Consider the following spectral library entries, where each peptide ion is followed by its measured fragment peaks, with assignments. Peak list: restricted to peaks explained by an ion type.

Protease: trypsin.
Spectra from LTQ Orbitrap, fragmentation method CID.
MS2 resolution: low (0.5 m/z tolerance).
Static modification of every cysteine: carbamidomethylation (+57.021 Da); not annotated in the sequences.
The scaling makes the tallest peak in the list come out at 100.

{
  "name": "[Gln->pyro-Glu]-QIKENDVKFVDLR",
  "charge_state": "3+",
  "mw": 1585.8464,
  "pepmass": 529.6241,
  "moz": [650.59, 288.21, 711.41, 438.86, 649.42, 810.48, 712.53, 693.37, 271.28, 403.35, 389.21, 793.46, 938.54, 811.52],
  "intensity": [100, 54, 22, 20, 15, 6, 4, 3, 2, 2, 2, 2, 2, 2],
  "ion": ["b11++", "y2", "b6", "y7++", "y5", "b7", "b6 M+1", "b6-H2O", "y2-NH3", "y3", "y6++", "b7-NH3", "b8", "b7 M+1"]
}
Estimated probability: 0.99

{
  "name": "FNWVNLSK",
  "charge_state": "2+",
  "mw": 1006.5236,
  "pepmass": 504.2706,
  "moz": [746.48, 495.74, 560.46, 262.17, 461.45, 448.23, 245.13, 234.14, 860.57, 757.38, 159.12, 844.44, 347.33, 547.26, 774.49, 861.53],
  "intensity": [100, 42, 34, 27, 23, 12, 9, 8, 7, 5, 3, 3, 3, 3, 3, 2],
  "ion": ["y6", "p-H2O++", "y5", "b2", "y4", "b3", "b2-NH3", "y2 or a2", "y7", "b6-NH3", "W immonium", "b7-NH3", "y3", "b4", "b6", "b7"]
}
Estimated probability: 0.99